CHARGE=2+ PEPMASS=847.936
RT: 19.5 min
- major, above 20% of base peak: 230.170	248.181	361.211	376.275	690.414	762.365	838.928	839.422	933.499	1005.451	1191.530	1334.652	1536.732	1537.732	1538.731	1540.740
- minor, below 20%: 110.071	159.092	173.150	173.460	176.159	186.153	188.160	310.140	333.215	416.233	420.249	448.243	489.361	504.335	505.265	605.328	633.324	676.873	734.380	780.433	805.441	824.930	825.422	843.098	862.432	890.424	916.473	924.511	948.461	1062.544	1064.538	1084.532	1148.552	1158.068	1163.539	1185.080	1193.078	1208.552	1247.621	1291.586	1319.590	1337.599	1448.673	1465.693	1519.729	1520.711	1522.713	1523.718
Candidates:
#1 (+229.16)-MSGQEQDWQK(+229.16) | near certain
Cleavages seen: 9 of 9
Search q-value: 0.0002
Precursor neutral mass: 1693.857 Da
Order taken from the database: none
Assignments:
376.275: y1
504.335: y2
690.414: y3
805.441: y4
933.499: y5
1062.544: y6
1247.621: y8
1334.652: y9
361.211: b1
448.243: b2
505.265: b3
633.324: b4
762.365: b5
890.424: b6
1005.451: b7
1191.530: b8
1319.590: b9
916.473: y5-NH3
333.215: a1
420.249: a2
605.328: a4
862.432: a6
1163.539: a8
1291.586: a9
838.928: p-H2O^2+
839.422: p-NH3^2+
159.092: imm(W)
230.170: intact tag

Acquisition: The sample was sourced from Homo sapiens. Conditions of this sample: material: sperm from semen; clinical group: normal. Digest: trypsin. The mass spectrometer used was Orbitrap Fusion, with HCD as the fragmentation method.